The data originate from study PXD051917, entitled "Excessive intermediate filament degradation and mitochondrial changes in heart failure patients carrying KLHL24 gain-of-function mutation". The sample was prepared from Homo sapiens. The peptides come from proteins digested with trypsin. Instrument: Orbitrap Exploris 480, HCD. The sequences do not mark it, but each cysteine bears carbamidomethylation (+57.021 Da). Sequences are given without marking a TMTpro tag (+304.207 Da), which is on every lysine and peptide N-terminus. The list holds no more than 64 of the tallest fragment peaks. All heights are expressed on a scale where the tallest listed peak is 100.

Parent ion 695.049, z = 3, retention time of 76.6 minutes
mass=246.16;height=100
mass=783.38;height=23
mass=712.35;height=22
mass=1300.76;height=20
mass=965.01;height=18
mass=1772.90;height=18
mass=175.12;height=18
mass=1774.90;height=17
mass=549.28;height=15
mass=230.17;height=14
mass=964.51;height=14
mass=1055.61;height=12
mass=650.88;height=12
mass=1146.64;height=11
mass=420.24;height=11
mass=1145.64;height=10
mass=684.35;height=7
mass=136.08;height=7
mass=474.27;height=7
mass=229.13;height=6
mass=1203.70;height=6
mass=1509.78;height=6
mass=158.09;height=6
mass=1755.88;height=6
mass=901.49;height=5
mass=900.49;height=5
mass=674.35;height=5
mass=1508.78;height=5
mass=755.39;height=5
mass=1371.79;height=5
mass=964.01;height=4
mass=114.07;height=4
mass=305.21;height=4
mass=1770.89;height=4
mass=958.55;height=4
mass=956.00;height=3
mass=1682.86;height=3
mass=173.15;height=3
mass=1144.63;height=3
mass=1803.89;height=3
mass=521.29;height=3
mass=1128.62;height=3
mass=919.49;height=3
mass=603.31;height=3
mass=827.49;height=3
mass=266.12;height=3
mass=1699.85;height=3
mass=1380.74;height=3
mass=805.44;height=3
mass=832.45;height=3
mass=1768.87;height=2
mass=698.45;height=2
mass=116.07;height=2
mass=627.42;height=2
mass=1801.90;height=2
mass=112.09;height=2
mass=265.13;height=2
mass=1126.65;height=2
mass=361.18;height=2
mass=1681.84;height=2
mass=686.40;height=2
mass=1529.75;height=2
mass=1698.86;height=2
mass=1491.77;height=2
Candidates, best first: {"DEYAPPKAELDAR": "firm"}
Modified residues: only the fixed ones
Molecular formula: C80[13C]14H149N19[15N]4O29
Protein match: Titin (TTN, Q8WZ42)
Location: 29966-29978
Stretches of unproven order: P6-K7
Ion assignments:
  112.09 imm. R-NH3
  136.08 imm. Y
  158.09 y1-NH3
  175.12 y1
  229.13 y2-NH3
  246.16 y2
  305.21 tag ion
  361.18 y3
  420.24 b1
  474.27 y4
  521.29 a2
  549.28 b2
  603.31 y5
  627.42 int PPK
  650.88 y9++
  674.35 y6
  684.35 a3
  686.40 y10++
  698.45 int APPK
  712.35 b3
  755.39 a4
  783.38 b4
  805.44 b9++
  827.49 int PPKAE
  832.45 y12++
  919.49 b11++
  958.55 int PKAELD
  1203.70 y8
  1300.76 y9
  1371.79 y10